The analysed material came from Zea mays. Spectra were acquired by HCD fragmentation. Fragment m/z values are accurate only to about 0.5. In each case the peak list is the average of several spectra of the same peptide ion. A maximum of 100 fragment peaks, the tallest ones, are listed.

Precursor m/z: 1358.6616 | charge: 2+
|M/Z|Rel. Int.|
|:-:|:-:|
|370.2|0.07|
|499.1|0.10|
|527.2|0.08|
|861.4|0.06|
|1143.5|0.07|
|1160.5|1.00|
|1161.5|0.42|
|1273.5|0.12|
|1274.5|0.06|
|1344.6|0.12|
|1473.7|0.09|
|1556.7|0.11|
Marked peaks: 1160.5 y11 | 1273.5 y12 | 1344.6 y13 | 1556.7 b16 | 1143.5 y11-NH3 | 527.2 b5-H2O | 1161.5 y11 M+1 | 1274.5 y12 M+1
Best candidate: [+42.0106]-SDGKDSLDLSALGAAIPNSAELSAEDK - 50%; else SDGK[+42.0106]DSLDLSALGAAIPNSAELSAEDK - 5%
The doubt is over which residue is modified.